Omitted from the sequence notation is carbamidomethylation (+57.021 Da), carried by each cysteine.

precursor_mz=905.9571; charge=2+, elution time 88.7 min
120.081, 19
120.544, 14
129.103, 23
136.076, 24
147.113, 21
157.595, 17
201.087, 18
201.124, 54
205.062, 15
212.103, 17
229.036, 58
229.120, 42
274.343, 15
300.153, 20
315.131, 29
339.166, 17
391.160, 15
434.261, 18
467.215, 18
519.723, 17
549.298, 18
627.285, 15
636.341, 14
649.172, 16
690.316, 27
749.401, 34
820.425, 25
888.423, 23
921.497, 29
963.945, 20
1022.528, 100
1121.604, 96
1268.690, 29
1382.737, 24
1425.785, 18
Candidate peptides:
  DLAENFVTTATVDTSVK (high)
Modifications: none
Formula: C78H127N19O30
Monoisotopic mass: 1809.8996 Da
Precursor mass error: +0.0 ppm
Share of listed intensity explained: 67%
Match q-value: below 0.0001
Organism: Homo sapiens
Precursor neutral mass: 1809.900 Da
Stretches of unproven order: D1-L2, T11-V12, T14-V16
Fragment assignments:
ion	m/z
F immonium	120.081
y1-H2O+	129.103
y1+	147.113
internal AE	201.087
a2+	201.124
b2+	229.120
b3+	300.153
internal AEN	315.131
internal ENF	391.160
y4+	434.261
y5+	549.298
b6+	690.316
y7+	749.401
y8+	820.425
y9+	921.497
y10+	1022.528
y11+	1121.604
y12+	1268.690
y13+	1382.737

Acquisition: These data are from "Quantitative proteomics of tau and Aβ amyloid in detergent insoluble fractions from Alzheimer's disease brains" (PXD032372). The sample is from Homo sapiens. Conditions of this sample: material: frontal cortex; clinical group: Alzheimer's disease. The peptides come from proteins digested with trypsin. The instrument in this experiment was Orbitrap Eclipse; ions were fragmented by HCD.